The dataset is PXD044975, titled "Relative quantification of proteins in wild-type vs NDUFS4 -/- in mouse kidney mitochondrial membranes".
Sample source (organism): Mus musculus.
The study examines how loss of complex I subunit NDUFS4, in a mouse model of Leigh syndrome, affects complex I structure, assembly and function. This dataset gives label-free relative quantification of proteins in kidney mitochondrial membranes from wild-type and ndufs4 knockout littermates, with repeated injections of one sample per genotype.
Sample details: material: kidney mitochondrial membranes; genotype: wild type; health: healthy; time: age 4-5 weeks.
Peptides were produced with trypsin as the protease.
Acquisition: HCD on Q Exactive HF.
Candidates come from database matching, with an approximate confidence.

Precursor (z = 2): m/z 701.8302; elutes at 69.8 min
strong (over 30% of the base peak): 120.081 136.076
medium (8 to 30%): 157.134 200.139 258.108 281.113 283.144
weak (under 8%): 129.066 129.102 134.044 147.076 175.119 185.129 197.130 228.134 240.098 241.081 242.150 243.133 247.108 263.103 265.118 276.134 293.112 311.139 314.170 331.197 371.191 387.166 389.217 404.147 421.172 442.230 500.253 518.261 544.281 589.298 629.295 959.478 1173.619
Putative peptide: ALEQFLQEYFD
Est. probability: 99%
Elemental formula: C66H91N13O21
Calculated mass: 1401.6452 Da
Error: +0.4 ppm
Intensity explained: 84%
Source protein: Protein disulfide-isomerase A3 (Pdia3, P27773)
Position in protein: 348-358
Observed mass: 1401.646 Da
Residues the ladder does not order: A1-L2, L6-E8
Ions assigned:
134.044  y(1)
281.113  y(2)
185.129  b(2)
314.170  b(3)
442.230  b(4)
589.298  b(5)
959.478  b(8)
263.103  y(2)-H2O
157.134  a(2)
240.098  int EQ-H2O
242.150  int LQ
243.133  int LE
258.108  int EQ
265.118  int EY-CO
276.134  int QF
283.144  int YF-CO
293.112  int EY
311.139  int YF
371.191  int LEQ
389.217  int QFL
421.172  int QEY
518.261  int LEQF
120.081  Imm-F
136.076  Imm-Y